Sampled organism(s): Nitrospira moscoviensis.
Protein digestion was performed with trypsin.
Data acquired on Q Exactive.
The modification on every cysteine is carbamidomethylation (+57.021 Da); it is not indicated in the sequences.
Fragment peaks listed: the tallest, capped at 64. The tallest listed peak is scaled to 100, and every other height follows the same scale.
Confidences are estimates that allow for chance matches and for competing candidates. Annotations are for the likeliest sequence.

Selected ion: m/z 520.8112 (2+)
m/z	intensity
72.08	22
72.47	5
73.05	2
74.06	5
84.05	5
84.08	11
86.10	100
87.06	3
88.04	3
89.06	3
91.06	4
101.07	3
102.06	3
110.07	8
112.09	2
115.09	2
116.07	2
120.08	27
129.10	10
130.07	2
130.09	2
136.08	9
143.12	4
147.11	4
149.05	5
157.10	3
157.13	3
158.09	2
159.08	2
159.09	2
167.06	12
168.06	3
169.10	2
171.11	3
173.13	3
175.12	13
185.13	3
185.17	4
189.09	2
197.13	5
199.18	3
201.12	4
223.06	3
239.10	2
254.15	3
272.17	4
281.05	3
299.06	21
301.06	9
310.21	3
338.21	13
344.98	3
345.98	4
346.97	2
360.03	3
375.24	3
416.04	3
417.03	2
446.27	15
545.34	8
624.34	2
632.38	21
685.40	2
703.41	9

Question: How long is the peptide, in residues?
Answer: 10 residues long.

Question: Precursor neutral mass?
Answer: 1039.608 Da, from (m/z − 1.00728) × 2.

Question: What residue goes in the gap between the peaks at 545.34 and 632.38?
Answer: A gap of 87.04 fits serine (S), residue mass 87.03.

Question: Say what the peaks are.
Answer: y(1) +R = 175.12 | y(3) +SL = 375.24 | y(4) +A = 446.27 | y(5) +V = 545.34 | y(6) +S = 632.38 | y(7) +A = 703.41 | b(3) +[Gln->pyro-Glu]-QIL = 338.21 | y(1)-17 = 158.09 | y(7)-18 = 685.40 | a(1) = 84.05 | a(2) = 197.13 | a(3) = 310.21 | int VA-28 = 143.12 | int LA-28 = 157.13 | int AS = 159.08 | int VA = 171.11 | int SL-28 = 173.13 | int LA = 185.13 | int SL = 201.12 | immonium V = 72.08 | immonium L/I = 86.10 | immonium Q = 101.07 | immonium R-17 = 112.09

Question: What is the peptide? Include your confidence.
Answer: [Gln->pyro-Glu]-QILASVASLR
Posterior probability: 99%

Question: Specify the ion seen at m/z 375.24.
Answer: m/z 375.24 corresponds to y(3), i.e. the last 3 residues (SLR), charge 1+.

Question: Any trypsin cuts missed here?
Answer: Zero.